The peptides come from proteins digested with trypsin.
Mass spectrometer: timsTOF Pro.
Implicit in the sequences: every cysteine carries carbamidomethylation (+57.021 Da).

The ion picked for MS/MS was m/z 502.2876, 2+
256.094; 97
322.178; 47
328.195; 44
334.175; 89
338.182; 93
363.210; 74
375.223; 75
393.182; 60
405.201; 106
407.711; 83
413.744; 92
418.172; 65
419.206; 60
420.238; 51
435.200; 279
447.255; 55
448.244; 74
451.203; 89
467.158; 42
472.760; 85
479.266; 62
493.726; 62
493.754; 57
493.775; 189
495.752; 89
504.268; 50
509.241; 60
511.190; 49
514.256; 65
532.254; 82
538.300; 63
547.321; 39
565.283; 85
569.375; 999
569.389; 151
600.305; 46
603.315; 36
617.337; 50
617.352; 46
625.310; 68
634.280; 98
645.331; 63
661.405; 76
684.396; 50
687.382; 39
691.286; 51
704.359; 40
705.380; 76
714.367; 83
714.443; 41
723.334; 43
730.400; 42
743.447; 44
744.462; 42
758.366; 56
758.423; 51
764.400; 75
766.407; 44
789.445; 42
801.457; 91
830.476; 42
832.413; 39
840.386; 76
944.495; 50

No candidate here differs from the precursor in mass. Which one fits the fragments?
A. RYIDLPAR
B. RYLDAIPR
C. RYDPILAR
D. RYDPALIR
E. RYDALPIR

Selected: C, RYDPILAR.

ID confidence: 0.98
Ion assignments: 569.38 y5 | 684.40 y6 | 435.20 b3 | 532.25 b4 | 645.33 b5 | 758.42 b6 | 418.17 b3-NH3 | 617.34 a5 | 493.78 precursor-NH3++